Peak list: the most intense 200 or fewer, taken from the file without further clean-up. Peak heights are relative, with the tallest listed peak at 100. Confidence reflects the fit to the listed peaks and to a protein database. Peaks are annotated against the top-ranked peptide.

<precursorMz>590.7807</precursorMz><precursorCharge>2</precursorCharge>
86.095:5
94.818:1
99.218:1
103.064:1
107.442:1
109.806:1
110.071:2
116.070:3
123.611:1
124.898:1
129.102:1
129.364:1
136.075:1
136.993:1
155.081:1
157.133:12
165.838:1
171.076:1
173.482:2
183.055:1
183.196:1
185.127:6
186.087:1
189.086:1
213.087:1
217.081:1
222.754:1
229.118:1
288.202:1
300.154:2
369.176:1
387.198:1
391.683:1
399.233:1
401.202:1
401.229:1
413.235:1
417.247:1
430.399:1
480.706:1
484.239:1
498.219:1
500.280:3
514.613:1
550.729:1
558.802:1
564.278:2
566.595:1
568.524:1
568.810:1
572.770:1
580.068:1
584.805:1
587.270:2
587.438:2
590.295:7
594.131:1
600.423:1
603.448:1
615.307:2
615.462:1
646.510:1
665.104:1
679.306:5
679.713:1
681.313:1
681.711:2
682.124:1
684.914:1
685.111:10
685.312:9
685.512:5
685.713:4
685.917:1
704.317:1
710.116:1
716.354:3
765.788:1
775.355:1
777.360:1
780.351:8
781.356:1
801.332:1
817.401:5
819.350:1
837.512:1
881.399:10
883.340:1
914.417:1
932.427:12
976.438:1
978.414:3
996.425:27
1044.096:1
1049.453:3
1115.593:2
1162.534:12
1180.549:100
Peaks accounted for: 1180.549 precursor | 996.425 y(8) | 932.427 y(8)-CH4SO | 157.133 a(2) | 881.399 y(7) | 780.351 y(6) | 185.127 b(2) | 86.095 Imm-L/I | 679.306 y(5) | 817.401 y(7)-CH4SO | 1049.453 b(9) | 978.414 y(8)-H2O | 500.280 y(4)-CH4SO | 716.354 y(6)-CH4SO | 300.154 b(3) | 615.307 y(5)-CH4SO | 564.278 y(4) | 401.202 b(4) | 288.202 y(2) | 781.356 y(6)+i | 399.233 y(3)-H2O | 417.247 y(3) | 484.239 b(5)-H2O
Proposed peptide: ALDTTDM[Oxidation]ERL, probability 99%
Chemical formula: C47H81N13O20S
Calculated mass: 1179.5442 Da
Error: +2.3 ppm
Intensity explained: 67%
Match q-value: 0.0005
Neutral mass: 1179.547 Da
Residues the ladder does not order: A1-L2

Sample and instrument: The sample comes from Homo sapiens. Sample conditions: run type: fraction series; strain: SK-N-MC expressing HLA-A*02:01; material: cells; health: Ewing sarcoma; treatment: untreated; extract: HLA class I peptides (bb7.2 immunoprecipitation); fraction: 9. No protease step here; the peptides were measured undigested. The instrument in this experiment was Orbitrap Fusion.